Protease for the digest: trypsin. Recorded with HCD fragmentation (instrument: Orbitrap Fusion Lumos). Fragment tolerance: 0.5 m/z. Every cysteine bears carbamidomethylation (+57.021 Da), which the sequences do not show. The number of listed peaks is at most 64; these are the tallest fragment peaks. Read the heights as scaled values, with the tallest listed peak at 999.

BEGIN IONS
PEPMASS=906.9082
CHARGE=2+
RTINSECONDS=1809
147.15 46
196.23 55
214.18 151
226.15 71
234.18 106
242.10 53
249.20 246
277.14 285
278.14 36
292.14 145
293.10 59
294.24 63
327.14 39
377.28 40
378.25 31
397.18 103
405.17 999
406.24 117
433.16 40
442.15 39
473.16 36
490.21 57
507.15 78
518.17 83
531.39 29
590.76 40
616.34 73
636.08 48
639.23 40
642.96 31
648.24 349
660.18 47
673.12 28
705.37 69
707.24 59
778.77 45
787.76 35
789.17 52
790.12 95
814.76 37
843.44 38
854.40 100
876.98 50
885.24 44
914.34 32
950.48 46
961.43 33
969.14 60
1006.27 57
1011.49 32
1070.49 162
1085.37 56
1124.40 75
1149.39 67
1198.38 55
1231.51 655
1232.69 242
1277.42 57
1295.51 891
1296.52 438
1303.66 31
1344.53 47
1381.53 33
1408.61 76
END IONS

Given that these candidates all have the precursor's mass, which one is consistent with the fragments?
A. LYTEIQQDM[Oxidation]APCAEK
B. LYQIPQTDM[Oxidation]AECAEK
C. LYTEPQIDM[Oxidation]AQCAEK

LYQIPQTDM[Oxidation]AECAEK (B). Matching b and y ions: 4 for A, 14 for B and 4 for C.

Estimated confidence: near certain, 99%
Fragment annotation: 405.17 is b(3) | 1295.51 is y(11) | 1296.52 is y(11)+i | 648.24 is y(11)²⁺ | 277.14 is b(2) | 249.20 is a(2) | 1070.49 is y(9) | 406.24 is b(3)+i | 854.40 is y(7) | 518.17 is b(4) | 507.15 is y(4) | 1408.61 is y(12) | 707.24 is y(6) | 1277.42 is y(11)-H2O | 1198.38 is y(10) | 147.15 is y(1) | 377.28 is a(3)